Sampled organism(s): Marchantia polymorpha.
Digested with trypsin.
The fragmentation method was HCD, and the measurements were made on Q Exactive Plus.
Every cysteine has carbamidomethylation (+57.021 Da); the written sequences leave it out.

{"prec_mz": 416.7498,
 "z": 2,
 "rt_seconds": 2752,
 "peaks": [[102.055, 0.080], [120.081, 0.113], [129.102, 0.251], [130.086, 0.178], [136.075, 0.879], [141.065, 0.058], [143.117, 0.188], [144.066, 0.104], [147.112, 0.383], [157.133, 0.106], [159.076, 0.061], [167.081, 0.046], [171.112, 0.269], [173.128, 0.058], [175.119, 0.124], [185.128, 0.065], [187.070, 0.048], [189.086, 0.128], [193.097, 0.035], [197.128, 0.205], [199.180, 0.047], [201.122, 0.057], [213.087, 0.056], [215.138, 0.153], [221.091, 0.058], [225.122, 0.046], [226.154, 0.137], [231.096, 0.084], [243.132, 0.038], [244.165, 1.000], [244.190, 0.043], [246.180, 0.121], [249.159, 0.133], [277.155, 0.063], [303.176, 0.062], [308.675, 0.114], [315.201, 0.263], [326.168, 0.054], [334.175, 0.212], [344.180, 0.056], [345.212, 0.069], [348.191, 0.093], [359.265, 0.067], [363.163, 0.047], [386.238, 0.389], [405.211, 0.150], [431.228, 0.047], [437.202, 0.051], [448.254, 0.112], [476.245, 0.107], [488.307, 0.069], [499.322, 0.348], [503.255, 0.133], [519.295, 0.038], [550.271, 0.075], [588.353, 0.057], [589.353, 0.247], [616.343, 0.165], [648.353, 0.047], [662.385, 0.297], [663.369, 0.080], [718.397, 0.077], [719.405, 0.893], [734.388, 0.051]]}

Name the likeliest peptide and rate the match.
LGYLAAPK 0.99

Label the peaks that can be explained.
129.10 y1-H2O
130.09 y1-NH3
136.08 imm(Y)
143.12 a2
147.11 y1
157.13 int LA-CO
171.11 b2
185.13 int LA
193.10 int GY-CO
221.09 int GY
226.15 y2-H2O
244.17 y2
249.16 int YL-CO
277.16 int YL
315.20 y3
334.18 b3
348.19 int YLA
386.24 y4
405.21 int GYLA
499.32 y5
662.39 y6
719.41 y7
Probable second peptide in the scan: ELTELVK, 2+, precursor 416.25. Ions: b2 243.13, y2 246.18, b3 344.18, y3 359.27, y4 488.31, y5 589.35